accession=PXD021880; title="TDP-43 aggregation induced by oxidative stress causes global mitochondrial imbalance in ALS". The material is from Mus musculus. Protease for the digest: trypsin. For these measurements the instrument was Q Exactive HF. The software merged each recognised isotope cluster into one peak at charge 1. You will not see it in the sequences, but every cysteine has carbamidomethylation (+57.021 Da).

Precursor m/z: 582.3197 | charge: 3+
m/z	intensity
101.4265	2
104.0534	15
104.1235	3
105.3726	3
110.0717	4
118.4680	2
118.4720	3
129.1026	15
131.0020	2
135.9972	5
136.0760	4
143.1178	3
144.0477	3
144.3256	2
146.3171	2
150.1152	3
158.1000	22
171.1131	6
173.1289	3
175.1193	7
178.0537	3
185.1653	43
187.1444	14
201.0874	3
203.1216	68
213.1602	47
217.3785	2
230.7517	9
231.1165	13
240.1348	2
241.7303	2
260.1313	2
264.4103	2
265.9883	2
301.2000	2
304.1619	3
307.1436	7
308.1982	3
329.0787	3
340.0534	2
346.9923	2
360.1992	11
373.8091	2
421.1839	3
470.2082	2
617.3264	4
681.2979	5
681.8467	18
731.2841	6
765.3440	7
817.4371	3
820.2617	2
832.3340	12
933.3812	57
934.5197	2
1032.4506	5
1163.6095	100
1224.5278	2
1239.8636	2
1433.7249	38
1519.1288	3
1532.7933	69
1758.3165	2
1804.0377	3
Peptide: LVVAESEKSQKLEER
Confidence: 90%
Modified residues: none; Calculated monoisotopic mass: 1743.9367 Da; Mass error: +0.3 ppm; Bond coverage: 6 of 14; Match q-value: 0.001; Protein's organism: Mus musculus; Order not shown by the fragments: L1-V2, S6-E13
Peak identities: 175.1193 is y1, 185.1653 is a2, 213.1602 is b2, 304.1619 is y2, 617.3264 is y10^2, 681.8467 is y11^2, 1433.7249 is y12, 1532.7933 is y13